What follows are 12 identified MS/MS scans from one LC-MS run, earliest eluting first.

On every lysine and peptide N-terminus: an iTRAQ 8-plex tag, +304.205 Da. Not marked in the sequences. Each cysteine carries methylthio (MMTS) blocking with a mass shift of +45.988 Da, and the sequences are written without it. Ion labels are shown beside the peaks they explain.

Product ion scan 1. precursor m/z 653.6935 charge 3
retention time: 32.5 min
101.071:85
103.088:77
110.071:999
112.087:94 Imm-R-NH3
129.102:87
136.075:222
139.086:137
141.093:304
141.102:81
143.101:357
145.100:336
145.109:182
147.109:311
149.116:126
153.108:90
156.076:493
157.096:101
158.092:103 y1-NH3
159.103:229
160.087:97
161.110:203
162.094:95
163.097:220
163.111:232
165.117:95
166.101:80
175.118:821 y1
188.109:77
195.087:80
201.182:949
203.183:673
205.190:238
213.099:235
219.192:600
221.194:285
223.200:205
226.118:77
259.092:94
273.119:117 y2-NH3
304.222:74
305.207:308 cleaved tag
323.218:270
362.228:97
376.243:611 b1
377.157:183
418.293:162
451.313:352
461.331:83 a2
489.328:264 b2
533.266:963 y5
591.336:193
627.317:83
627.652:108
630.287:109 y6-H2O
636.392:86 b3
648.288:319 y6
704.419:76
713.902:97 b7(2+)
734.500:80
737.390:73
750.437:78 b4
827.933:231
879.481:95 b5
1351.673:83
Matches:
- ALFNEKDGSVDR (0.99)

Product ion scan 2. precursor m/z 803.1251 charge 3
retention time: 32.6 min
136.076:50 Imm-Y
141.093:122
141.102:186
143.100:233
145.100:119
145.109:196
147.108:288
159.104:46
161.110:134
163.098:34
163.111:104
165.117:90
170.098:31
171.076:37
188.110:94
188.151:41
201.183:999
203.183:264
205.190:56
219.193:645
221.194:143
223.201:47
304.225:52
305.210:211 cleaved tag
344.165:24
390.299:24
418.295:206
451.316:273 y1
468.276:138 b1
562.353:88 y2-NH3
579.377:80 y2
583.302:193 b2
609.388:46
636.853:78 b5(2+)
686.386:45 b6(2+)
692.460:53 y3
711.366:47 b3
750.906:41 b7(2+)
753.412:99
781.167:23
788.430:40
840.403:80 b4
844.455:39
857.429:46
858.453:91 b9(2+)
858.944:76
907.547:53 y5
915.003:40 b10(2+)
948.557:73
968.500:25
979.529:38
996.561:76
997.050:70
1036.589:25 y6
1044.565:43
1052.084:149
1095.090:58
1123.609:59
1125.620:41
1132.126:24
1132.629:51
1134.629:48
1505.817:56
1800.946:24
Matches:
- YDQEKVESQIQK (0.99)

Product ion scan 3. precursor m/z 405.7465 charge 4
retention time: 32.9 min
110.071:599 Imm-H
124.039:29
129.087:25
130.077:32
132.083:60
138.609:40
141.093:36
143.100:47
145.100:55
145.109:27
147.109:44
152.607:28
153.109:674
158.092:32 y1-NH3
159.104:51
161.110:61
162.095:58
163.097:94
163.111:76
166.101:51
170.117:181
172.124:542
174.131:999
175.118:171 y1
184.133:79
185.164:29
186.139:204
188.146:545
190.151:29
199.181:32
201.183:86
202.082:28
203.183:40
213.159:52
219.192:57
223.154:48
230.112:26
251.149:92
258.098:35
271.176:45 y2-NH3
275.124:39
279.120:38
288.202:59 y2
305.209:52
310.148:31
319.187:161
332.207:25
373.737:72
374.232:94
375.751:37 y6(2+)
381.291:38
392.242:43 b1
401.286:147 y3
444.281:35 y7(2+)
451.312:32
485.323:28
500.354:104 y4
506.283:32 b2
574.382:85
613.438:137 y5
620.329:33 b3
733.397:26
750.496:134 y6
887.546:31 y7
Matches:
- SNNLHHLVLIR (0.99)

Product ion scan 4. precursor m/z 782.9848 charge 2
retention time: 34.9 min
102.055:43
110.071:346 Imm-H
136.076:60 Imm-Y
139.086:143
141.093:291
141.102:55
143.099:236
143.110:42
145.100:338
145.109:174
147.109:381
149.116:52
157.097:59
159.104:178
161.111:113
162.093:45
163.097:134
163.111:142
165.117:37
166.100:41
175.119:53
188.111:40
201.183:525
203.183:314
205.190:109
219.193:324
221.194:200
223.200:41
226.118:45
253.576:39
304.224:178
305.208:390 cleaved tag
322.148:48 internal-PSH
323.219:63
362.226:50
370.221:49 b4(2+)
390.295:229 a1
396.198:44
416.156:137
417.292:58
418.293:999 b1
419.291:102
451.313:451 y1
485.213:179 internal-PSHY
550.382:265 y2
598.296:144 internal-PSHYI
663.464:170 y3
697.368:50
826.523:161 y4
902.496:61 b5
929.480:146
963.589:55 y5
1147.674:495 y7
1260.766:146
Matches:
- IPSHYIVK (0.99)

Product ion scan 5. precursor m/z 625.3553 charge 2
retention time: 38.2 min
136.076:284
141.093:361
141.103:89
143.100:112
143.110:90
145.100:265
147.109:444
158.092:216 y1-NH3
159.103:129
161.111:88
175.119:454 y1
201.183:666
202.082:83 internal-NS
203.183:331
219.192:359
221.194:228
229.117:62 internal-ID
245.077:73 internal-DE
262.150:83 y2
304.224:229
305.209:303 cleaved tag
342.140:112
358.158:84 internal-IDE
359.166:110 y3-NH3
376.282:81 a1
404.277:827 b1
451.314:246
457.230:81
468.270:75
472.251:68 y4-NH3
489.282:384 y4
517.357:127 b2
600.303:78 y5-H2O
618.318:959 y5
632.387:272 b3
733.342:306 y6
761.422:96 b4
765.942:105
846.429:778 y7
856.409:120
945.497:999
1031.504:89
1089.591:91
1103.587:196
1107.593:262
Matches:
- VIDELNSR (0.99)

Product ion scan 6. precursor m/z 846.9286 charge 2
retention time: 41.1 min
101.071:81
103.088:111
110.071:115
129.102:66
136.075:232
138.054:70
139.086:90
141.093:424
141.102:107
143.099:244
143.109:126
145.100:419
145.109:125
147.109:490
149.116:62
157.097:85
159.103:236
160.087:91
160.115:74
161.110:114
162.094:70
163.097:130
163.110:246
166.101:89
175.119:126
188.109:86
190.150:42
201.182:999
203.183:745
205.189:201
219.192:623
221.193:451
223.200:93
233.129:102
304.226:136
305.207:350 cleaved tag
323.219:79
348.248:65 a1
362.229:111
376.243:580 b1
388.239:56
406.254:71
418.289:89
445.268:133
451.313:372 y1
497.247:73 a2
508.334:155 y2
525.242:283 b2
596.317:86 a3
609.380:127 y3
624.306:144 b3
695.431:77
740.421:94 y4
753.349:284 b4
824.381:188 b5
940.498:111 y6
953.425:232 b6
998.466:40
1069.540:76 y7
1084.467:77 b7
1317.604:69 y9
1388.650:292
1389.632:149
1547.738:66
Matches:
- ACVEAEMTGK (0.99)

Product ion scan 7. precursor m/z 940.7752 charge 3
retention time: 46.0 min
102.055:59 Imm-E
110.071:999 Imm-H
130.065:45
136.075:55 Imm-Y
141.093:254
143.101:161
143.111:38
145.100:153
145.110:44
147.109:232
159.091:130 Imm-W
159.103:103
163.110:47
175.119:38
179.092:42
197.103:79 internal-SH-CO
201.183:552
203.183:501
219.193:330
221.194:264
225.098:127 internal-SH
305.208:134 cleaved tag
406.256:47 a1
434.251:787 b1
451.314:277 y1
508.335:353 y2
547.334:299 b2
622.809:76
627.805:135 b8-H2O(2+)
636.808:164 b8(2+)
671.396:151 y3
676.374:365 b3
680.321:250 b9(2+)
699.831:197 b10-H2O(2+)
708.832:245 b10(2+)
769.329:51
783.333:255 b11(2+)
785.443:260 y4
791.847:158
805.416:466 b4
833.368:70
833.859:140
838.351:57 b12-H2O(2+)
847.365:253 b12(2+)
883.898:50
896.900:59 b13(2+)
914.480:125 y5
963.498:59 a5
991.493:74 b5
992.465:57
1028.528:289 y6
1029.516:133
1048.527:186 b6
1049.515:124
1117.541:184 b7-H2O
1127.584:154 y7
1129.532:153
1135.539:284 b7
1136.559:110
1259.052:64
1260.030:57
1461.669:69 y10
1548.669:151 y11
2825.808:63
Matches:
- EIEEWGSHSGCQVNENYGK (0.99)

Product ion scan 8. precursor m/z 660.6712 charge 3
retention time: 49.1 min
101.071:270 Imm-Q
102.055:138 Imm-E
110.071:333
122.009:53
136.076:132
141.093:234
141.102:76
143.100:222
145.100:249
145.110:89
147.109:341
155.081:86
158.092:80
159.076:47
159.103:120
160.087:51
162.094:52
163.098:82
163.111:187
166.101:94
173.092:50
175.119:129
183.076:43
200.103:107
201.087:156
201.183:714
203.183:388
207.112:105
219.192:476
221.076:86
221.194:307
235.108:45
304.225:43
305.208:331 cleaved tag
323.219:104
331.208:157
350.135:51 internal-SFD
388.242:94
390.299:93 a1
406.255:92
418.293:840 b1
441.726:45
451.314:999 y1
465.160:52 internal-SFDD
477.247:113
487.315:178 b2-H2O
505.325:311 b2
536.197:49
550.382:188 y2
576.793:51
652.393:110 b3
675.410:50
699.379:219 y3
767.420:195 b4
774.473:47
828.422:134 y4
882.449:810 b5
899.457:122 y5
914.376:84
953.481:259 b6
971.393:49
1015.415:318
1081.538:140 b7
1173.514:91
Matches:
- LSFDDAQAECVK (0.99)

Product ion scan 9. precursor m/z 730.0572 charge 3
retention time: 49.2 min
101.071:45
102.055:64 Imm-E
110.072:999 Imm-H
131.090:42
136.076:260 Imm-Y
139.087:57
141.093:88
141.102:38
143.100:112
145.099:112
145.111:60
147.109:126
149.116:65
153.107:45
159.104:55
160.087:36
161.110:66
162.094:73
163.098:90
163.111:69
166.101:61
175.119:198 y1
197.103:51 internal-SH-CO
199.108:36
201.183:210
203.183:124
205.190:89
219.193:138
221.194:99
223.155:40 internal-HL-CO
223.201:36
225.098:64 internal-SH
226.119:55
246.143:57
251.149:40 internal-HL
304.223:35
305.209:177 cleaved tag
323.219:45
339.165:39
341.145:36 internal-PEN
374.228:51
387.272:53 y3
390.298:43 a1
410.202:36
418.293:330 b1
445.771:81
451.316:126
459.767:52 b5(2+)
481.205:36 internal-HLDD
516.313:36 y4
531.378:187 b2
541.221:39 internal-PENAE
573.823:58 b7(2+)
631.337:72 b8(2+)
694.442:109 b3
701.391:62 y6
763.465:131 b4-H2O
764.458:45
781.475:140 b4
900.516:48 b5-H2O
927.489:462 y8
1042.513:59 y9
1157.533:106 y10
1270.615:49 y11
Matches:
- ILYSHLDDPENAEIVR (0.99)

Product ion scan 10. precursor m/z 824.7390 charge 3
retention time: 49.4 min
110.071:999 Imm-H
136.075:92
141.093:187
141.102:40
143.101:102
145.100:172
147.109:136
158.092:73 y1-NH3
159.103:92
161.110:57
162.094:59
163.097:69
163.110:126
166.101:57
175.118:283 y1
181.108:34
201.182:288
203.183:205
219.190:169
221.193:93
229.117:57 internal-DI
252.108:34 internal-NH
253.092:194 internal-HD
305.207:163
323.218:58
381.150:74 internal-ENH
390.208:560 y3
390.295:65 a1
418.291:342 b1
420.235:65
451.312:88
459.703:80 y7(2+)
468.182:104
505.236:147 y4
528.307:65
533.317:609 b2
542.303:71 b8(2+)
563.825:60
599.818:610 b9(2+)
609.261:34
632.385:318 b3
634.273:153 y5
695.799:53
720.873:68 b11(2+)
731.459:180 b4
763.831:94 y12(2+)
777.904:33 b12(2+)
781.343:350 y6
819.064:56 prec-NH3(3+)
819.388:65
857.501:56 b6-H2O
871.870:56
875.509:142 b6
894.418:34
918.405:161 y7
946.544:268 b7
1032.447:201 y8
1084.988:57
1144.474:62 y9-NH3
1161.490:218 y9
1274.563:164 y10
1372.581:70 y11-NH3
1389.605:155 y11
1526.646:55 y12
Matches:
- IDVVSGAHDIENHFEDSQR (0.99)

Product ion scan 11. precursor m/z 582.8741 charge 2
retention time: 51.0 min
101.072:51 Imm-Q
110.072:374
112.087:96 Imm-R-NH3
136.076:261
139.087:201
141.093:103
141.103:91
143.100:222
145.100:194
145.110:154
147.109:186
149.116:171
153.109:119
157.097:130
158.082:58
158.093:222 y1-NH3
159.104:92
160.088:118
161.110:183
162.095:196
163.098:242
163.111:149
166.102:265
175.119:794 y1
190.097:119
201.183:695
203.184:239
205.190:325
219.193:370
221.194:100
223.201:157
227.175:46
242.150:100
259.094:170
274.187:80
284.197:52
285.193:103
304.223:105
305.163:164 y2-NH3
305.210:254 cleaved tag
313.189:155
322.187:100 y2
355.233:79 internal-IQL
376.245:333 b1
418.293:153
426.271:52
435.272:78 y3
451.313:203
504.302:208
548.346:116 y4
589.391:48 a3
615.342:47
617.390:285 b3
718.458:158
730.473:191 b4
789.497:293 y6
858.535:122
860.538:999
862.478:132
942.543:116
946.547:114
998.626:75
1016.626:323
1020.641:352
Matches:
- AIQLLFR (0.95)

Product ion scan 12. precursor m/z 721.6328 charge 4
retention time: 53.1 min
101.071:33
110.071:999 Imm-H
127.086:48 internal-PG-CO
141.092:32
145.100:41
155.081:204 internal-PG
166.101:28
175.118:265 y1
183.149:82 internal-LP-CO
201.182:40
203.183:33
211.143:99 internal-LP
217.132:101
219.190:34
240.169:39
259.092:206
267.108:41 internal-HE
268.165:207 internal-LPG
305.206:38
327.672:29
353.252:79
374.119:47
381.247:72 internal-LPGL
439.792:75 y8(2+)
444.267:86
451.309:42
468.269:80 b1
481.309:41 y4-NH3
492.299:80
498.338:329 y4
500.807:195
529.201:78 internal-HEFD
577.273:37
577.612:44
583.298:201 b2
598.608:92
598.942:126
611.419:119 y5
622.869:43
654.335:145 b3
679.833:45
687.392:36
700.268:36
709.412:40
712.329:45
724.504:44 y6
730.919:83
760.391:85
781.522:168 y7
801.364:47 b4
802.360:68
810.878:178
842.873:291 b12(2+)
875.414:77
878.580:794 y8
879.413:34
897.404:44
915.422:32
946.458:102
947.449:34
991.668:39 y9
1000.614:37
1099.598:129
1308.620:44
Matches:
- YDAM[+15.9949]ALGNHEFDHALPGLLPLLR (0.99)

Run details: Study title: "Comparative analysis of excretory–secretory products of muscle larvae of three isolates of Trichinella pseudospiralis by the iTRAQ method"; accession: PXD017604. Sample from Trichinella pseudospiralis. Excretory-secretory products of muscle larvae from three geographic isolates of Trichinella pseudospiralis (Russia, USA, Australia) were compared by iTRAQ-based quantitative proteomics. Each isolate was labelled with two iTRAQ channels, and all six were pooled, so every run holds all isolates. Experimental condition: material: excretory-secretory products of muscle larvae; time: muscle larva stage; isolates mixed: USA, Australia, Russia (2 channels each). Digestion of the proteins employed trypsin. Which instrument? Q Exactive.